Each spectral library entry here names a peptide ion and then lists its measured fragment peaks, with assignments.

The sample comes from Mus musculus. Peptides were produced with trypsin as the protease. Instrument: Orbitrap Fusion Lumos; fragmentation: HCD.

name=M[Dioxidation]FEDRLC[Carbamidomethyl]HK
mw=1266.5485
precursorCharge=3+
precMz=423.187
120.080:20 = immonium F
129.101:16 = y1-18
130.085:9 = y1-17
136.042:4 = a1
136.075:2
147.112:8 = y1
156.076:4
158.096:9
238.088:15
249.122:3
266.160:6 = y2-18
270.100:2 = int. C[Carbamidomethyl]H-28
283.110:100 = a2
284.170:7 = y2
298.095:3 = int. C[Carbamidomethyl]H
311.104:3 = b2
327.659:3
348.190:3
357.195:4 = y5^2
366.139:2
383.174:6
392.180:8
401.176:5 = int. EDR
405.703:4 = y6-18^2
406.177:5
414.708:7 = y6^2
415.182:5
444.199:3 = y3
461.219:4
461.714:3
465.713:6
470.224:20 = y7-18^2
479.229:25 = y7^2
488.716:4
514.259:2 = int. EDRL
517.251:2
539.282:3
543.758:6 = y8-18^2
545.247:3 = int. DRLC[Carbamidomethyl]
548.243:4 = int. FEDR
552.763:11 = y8^2
583.279:3
585.289:2
646.293:7
654.309:3
656.278:3
657.269:2
674.288:14
682.303:3
692.299:3
700.314:4
711.272:2 = b5
730.345:3
765.340:2
783.350:12
793.352:5
811.346:11
821.354:8
829.356:11
930.416:7
956.388:2 = a7
958.412:5
976.422:5
984.382:2 = b7
//
Certainty: 90%